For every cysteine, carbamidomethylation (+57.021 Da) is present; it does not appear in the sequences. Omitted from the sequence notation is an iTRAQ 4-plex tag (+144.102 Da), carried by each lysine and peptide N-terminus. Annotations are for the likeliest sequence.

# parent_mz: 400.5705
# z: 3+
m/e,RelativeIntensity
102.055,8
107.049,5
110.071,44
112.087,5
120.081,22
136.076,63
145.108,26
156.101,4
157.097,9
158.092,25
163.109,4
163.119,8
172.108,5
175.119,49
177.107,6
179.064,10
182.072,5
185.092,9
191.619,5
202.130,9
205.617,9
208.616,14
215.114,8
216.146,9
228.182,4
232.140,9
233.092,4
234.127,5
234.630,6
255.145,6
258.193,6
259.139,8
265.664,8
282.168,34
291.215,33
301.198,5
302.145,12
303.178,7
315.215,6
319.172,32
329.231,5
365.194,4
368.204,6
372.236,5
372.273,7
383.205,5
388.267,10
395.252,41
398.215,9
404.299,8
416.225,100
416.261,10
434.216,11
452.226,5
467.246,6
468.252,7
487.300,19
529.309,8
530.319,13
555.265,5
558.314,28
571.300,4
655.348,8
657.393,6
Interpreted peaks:
  175.119 y(1) +R
  232.140 y(2) +G
  319.172 y(3) +S
  416.225 y(4) +P
  208.616 y(4)++
  529.309 y(5) +L
  282.168 b(1) +H
  395.252 b(2) +I
  558.314 b(3) +Y
  158.092 y(1)-NH3
  215.114 y(2)-NH3
  302.145 y(3)-NH3
  398.215 y(4)-H2O
  530.319 a(3)
  157.097 internal PS-CO
  185.092 internal PS
  110.071 immonium H
  112.087 immonium R-NH3
  136.076 immonium Y
  145.108 intact tag
Plausible peptides: {"HIYLLPSGR": 0.99}
PTMs: only the fixed ones
Explained intensity: 61%
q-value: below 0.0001
Protein: Aspartate aminotransferase, cytoplasmic (Got1, P05201)
Position in protein: 379-387

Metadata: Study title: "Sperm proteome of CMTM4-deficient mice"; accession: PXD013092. Source organism: Mus musculus. Sample details: material: sperm; itraq mix: Cmtm4 knockout and wild type. Proteins were subjected to digestion with trypsin. Measurements were performed with Q Exactive as the instrument.